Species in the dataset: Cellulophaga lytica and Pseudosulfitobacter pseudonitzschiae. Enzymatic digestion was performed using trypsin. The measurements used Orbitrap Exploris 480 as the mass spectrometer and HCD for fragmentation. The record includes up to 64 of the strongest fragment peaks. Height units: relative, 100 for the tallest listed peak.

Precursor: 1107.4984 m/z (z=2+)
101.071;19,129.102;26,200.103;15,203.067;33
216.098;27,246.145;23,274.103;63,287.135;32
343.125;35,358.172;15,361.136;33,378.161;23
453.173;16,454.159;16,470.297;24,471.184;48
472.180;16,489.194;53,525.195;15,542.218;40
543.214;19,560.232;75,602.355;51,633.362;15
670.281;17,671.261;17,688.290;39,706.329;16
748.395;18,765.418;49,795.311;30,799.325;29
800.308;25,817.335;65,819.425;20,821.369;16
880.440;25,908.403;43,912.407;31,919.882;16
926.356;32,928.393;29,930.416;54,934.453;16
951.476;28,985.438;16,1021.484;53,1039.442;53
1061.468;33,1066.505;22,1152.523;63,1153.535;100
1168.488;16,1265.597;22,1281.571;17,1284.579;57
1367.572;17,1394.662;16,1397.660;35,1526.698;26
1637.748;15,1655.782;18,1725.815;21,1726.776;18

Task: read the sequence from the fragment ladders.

The precursor is at m/z 1107.4984, its charge is 2+, and its neutral mass is 2212.982 Da.

y-ion series, C-terminus onward, starting at 19.018 (water plus a proton):
y? 246.145: +227.127 = possibly A + R, or L/I + N, or Q + V (order not shown)
y? 602.355: +356.210 = a stretch that the mass alone does not identify
y? 765.418: +163.063 = Y
y? 880.440: +115.022 = D
y? 951.476: +71.036 = A
y? 1066.505: +115.029 = D
y? 1153.535: +87.030 = S
y? 1284.579: +131.044 = M
y? 1397.660: +113.081 = L/I
y? 1526.698: +129.038 = E
Taking the last y ion from MH+ leaves 687.29 = a stretch that the mass alone does not identify

b-ion ladder, read starting at the N-terminus, from a single proton (1.007):
b2 203.067: +202.060 = possibly A + M, or C + V, or D + S (order not shown)
b3 274.103: +71.036 = A
b4 361.136: +87.033 = S
b5 489.194: +128.058 = Q
b6 560.232: +71.038 = A
b7 688.290: +128.058 = Q
b8 817.335: +129.045 = E
b9 930.416: +113.081 = L/I
b10 1061.468: +131.052 = M

Combined: [202.060]ASQAQELMSDADY[356.210][227.127]. These steps give only the mass of each gap. Any L could be I.

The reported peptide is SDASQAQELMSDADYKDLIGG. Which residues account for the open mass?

202.060: SD, 202.059 by calculation
356.210: KDL, 356.206 by calculation
227.127: IGG, 227.127 by calculation
The whole peptide comes to 2212.979 Da, against 2212.982 measured.

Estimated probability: 0.99
Fragment matches:
- y3, 246.15
- y6, 602.36
- y7, 765.42
- y8, 880.44
- y9, 951.48
- y10, 1066.51
- y11, 1153.54
- y12, 1284.58
- y13, 1397.66
- y14, 1526.70
- y16, 1725.82
- b2, 203.07
- b3, 274.10
- b4, 361.14
- b5, 489.19
- b6, 560.23
- b7, 688.29
- b8, 817.34
- b9, 930.42
- b10, 1061.47
- b17(2+), 928.39
- y7-17, 748.40
- y9-17, 934.45
- y15-17, 1637.75
- b4-18, 343.13
- b5-18, 471.18
- b6-18, 542.22
- b7-18, 670.28
- b7-17, 671.26
- b8-18, 799.33
- b8-17, 800.31
- b9-18, 912.41
- b17-17(2+), 919.88
- int. QA, 200.10
- int. SQ, 216.10
- int. ASQ, 287.14
- int. ASQA, 358.17
- int. KDLI, 470.30
- imm. Q, 101.07